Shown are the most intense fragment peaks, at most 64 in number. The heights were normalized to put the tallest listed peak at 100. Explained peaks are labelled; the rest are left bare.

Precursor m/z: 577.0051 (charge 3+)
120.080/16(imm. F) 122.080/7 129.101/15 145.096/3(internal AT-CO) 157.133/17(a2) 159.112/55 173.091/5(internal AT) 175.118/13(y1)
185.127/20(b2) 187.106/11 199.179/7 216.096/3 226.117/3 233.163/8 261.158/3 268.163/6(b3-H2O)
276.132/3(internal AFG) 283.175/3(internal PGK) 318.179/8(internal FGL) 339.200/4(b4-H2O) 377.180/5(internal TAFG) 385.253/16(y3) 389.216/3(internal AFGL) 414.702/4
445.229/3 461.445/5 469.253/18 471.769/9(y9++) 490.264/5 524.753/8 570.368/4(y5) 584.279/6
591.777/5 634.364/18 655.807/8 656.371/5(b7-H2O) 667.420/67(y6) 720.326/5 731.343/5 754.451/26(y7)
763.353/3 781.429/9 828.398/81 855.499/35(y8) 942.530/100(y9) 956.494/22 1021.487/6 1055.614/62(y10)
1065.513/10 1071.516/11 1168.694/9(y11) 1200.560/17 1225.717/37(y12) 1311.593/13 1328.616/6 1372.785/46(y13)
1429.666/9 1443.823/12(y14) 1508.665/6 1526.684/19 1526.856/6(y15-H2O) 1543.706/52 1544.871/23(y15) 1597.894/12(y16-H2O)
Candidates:
1. IATAFGLISTSPGKPIR (0.99)
Mods: none; Formula: C79H133N21O22; Calculated mass: 1727.9934 Da; Mass error: +0.0 ppm; Backbone bonds with an ion: 13 of 16; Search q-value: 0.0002; Observed mass: 1727.993 Da

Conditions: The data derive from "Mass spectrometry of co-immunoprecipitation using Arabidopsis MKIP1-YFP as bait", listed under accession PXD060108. Derived from Arabidopsis thaliana. The sample: strain: Col-0; extract: anti-YFP co-immunoprecipitate. Protease for the digest: trypsin. For these measurements the instrument was Q Exactive. The software merged each recognised isotope cluster into one peak at charge 1.